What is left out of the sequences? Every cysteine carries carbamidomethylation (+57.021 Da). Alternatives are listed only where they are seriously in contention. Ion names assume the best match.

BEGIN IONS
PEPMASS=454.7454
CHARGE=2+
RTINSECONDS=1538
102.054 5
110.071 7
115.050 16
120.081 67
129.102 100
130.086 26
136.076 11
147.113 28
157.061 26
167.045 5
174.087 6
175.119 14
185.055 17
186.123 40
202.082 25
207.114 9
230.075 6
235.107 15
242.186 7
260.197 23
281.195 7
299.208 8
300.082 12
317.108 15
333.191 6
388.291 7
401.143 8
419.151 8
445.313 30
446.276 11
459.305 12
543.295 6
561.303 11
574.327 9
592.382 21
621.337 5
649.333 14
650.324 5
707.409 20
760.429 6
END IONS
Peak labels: 120.081 [imm. F], 129.102 [y1-H2O], 130.086 [y1-NH3], 147.113 [y1], 174.087 [a2], 185.055 [b2-NH3], 186.123 [internal GK], 202.082 [b2], 230.075 [internal ND], 242.186 [y2-H2O], 260.197 [y2], 299.208 [internal GKL], 300.082 [b3-NH3], 317.108 [b3], 333.191 [internal FGK], 388.291 [y3], 445.313 [y4], 446.276 [internal FGKL], 592.382 [y5], 707.409 [y6]
Ranking: {"SNDFGKLK": "very strong"}
Mods: none | Calculated mass: 907.4763 Da | Matched intensity: 70% | Cleavages seen: 6 of 7 | Observed mass: 907.476 Da | Residues the ladder does not order: S1-N2

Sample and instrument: The sample: run type: standard. Tandem mass spectra were obtained by HCD. Sample: chemically synthesised peptides.